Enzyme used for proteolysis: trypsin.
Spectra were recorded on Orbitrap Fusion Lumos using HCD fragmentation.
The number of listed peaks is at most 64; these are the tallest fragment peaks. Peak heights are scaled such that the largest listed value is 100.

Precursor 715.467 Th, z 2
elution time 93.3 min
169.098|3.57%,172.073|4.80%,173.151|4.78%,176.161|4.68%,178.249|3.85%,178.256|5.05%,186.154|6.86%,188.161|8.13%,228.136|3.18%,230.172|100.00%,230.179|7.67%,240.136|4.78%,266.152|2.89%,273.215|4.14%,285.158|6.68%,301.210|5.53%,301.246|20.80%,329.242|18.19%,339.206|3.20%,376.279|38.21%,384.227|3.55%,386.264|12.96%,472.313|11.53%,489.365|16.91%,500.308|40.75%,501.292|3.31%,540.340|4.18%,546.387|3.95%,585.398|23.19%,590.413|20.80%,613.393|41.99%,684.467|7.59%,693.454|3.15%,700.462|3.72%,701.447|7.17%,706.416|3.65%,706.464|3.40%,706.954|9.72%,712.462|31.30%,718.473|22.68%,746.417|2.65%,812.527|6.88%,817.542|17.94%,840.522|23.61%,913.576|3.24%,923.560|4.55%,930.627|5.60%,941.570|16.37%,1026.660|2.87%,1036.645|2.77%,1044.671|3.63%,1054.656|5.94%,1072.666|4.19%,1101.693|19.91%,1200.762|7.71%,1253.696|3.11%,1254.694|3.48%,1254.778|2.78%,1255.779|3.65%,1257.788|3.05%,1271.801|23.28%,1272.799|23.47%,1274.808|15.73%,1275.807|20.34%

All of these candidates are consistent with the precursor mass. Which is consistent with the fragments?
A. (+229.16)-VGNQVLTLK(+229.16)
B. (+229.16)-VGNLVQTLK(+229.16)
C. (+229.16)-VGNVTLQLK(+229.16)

B.

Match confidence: high, 99%
Fragment assignments: 376.279 -> y1, 489.365 -> y2, 590.413 -> y3, 718.473 -> y4, 817.542 -> y5, 930.627 -> y6, 1044.671 -> y7, 1101.693 -> y8, 329.242 -> b1, 386.264 -> b2, 500.308 -> b3, 613.393 -> b4, 712.462 -> b5, 840.522 -> b6, 941.570 -> b7, 1054.656 -> b8, 700.462 -> y4-H2O, 701.447 -> y4-NH3, 1026.660 -> y7-H2O, 923.560 -> b7-H2O, 1036.645 -> b8-H2O, 301.246 -> a1, 472.313 -> a3, 585.398 -> a4, 684.467 -> a5, 812.527 -> a6, 913.576 -> a7, 706.464 -> parent-H2O++, 706.954 -> parent-NH3++, 172.073 -> internal-GN, 228.136 -> internal-NL, 285.158 -> internal-GNL, 384.227 -> internal-GNLV, 230.172 -> whole tag